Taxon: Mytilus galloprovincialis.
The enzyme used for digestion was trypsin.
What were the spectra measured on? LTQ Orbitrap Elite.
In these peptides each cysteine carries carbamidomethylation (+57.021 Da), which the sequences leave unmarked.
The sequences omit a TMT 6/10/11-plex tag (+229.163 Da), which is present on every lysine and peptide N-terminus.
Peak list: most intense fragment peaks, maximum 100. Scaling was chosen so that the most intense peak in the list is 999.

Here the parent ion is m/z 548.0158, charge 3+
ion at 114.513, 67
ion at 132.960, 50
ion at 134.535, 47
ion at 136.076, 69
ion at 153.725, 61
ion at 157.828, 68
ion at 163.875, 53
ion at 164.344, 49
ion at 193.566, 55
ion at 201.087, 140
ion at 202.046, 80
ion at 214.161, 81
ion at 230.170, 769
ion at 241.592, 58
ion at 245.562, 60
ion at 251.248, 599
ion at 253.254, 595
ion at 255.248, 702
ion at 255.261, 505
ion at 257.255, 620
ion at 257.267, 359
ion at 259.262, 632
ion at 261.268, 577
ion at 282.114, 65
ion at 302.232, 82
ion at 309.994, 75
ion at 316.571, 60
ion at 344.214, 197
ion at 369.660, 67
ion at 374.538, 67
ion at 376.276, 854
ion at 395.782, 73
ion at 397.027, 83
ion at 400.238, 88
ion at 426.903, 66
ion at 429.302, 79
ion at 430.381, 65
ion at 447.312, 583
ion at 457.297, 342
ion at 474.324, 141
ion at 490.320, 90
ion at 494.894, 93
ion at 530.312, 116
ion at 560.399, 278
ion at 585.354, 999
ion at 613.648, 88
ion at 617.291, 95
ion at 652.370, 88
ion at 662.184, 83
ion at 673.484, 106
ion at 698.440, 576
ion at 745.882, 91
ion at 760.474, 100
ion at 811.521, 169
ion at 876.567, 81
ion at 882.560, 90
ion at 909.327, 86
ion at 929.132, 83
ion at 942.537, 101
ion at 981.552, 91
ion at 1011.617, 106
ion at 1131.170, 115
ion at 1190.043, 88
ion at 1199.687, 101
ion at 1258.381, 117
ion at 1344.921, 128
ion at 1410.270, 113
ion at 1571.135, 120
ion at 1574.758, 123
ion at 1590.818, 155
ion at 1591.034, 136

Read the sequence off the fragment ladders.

The neutral mass of the precursor (m/z 548.0158, 3+) is 1641.026 Da.

y ions: C-terminus first, starting mass water plus a proton (19.018):
y1 376.276: +357.258 = K(+229.16)
y2 447.312: +71.036 = A
y3 560.399: +113.087 = L/I
y5 760.474: +200.075 = a gap (could be A + E, in either order)
Last y -> MH+ (whole peptide): 881.56 = a stretch of undetermined residues

The b-ion series, read from the N-terminus, with a start of 1.007 (one proton):
b1 344.214: +343.207 = N with the terminal +229.16
b2 457.297: +113.083 = L/I
b3 585.354: +128.057 = Q
b4 698.440: +113.086 = L/I
b5 811.521: +113.081 = L/I
b6 882.560: +71.039 = A

Result: NLQLLA{200.075}LAK, incomplete where a mass is shown. L is written for L/I.

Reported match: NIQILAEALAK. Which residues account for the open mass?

200.075 = EA (calculated 200.080)
Whole peptide: calculated 1641.023 Da, measured 1641.026.

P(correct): 99%
Ions assigned: 230.170 = tag ion | 344.214 = b1 | 376.276 = y1 | 429.302 = a2 | 447.312 = y2 | 457.297 = b2 | 560.399 = y3 | 585.354 = b3 | 698.440 = b4 | 760.474 = y5 | 811.521 = b5 | 882.560 = b6